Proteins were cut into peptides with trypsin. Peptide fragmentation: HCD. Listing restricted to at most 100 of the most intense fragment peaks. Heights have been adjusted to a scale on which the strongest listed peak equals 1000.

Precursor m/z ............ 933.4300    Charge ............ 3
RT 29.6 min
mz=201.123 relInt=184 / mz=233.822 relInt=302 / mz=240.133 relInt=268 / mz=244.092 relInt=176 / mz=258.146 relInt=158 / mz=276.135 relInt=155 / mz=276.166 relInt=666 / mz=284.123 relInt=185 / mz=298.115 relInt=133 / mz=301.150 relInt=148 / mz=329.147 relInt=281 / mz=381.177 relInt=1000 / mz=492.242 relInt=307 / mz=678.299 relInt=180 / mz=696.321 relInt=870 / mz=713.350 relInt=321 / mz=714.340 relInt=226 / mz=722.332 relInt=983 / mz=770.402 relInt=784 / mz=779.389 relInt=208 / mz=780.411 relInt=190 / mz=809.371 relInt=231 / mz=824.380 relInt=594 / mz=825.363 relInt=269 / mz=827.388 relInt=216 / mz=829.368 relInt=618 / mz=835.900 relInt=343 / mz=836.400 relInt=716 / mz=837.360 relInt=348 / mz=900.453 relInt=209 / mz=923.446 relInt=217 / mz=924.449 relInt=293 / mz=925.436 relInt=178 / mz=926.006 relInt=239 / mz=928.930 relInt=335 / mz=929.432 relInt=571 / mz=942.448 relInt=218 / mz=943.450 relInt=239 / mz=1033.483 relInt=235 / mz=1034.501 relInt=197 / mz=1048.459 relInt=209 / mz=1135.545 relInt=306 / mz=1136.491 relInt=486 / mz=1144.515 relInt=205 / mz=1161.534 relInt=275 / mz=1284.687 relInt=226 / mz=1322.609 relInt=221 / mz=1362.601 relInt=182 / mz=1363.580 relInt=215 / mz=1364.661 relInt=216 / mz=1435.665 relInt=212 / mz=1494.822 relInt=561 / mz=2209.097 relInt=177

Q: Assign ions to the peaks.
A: y2 (276.166), y4 (492.242), y6 (722.332), y7 (837.360), y9 (1033.483), y10 (1161.534), y12 (1363.580), y17++ (928.930), b3 (329.147), b6 (714.340), b7 (829.368), b8 (942.448), b12 (1322.609), y10-NH3 (1144.515), b6-H2O (696.321), b8-H2O (924.449), b8-NH3 (925.436), a3 (301.150), internal PAD (284.123), internal PPAD (381.177), y17++ M+1 (929.432), b8 M+1 (943.450)

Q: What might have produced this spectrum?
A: [Carbamyl]-EGVQKEDIPPADLSDQVPDTESETR
Confidence in the match: fairly confident, 90%

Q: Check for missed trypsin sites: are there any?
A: The number of missed sites is 1: after K5.

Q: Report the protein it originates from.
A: Complement C3 (C3, P01024), residues 955 to 979.

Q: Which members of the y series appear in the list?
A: y2, y4, y6, y7, y9, y10, y12 and y17.

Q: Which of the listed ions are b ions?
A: b3, b6, b7, b8 and b12.